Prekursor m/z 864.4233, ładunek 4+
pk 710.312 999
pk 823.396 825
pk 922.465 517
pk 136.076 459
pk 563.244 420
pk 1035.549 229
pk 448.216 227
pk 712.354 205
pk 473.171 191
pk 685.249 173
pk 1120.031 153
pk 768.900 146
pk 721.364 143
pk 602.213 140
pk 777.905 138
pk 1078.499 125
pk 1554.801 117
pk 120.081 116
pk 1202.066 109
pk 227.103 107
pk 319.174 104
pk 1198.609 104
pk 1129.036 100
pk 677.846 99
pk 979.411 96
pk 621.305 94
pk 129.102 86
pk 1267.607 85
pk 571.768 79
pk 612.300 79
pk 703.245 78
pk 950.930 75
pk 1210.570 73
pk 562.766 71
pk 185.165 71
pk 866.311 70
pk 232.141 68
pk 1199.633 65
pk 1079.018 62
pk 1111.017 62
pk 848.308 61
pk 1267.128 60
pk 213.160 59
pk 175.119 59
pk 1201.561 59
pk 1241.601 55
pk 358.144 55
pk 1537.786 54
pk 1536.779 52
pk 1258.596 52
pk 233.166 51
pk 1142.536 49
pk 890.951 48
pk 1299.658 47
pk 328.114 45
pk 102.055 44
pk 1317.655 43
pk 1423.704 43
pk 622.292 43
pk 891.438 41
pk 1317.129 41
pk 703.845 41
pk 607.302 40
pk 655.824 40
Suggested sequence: EYKHPAGLMDVLSIPEMDETYLVLFDESGR
Est. probability: 99%
Alternatives: none
Mods: none | Formula: C154H236N36O50S2 | Monoisotopic mass: 3453.6472 Da | Backbone bonds with an ion: 17 of 29 | Protein match: Small ribosomal subunit protein eS4 (rps4e, P62428) | Residues: 80-109 | Order not fixed by the main ion series: E1-D10, P15-E16, M17-E19
Labelled peaks:
m/z 102.06: a1
m/z 120.08: immonium F
m/z 136.08: immonium Y
m/z 175.12: y1
m/z 185.17: int. VL-CO
m/z 213.16: int. VL
m/z 227.10: int. PE
m/z 232.14: y2
m/z 319.17: y3
m/z 358.14: int. PEM
m/z 448.22: y4
m/z 473.17: int. PEMD
m/z 562.77: b10-H2O(2+)
m/z 563.24: y5
m/z 571.77: b10(2+)
m/z 602.21: int. PEMDE
m/z 612.30: b11-H2O(2+)
m/z 621.31: b11(2+)
m/z 677.85: b12(2+)
m/z 710.31: y6
m/z 712.35: b13-H2O(2+)
m/z 721.36: b13(2+)
m/z 768.90: b14-H2O(2+)
m/z 777.91: b14(2+)
m/z 823.40: y7
m/z 890.95: b16(2+)
m/z 922.47: y8
m/z 950.93: y16(2+)
m/z 1035.55: y9
m/z 1078.50: b19(2+)
m/z 1120.03: b20-H2O(2+)
m/z 1129.04: b20(2+)
m/z 1142.54: b10
m/z 1198.61: y10
m/z 1201.56: b21-H2O(2+)
m/z 1202.07: b21-H2O(2+) iso1
m/z 1210.57: b21(2+)
m/z 1241.60: b11
m/z 1258.60: b22-NH3(2+)
m/z 1299.66: y11
m/z 1423.70: b13-H2O
m/z 1536.78: b14-H2O
m/z 1537.79: b14-NH3
m/z 1554.80: b14

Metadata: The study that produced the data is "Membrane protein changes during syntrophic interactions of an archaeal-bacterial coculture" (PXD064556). Species listed for the study: Nitratidesulfovibrio vulgaris str. Hildenborough and Methanococcus maripaludis S2. Experimental condition: treatment: monoculture; material: whole cells; medium: CCMA medium, anaerobic, 37 °C; time: stationary phase. Proteins were proteolysed with trypsin. Spectra from Orbitrap Exploris 480, fragmentation method HCD.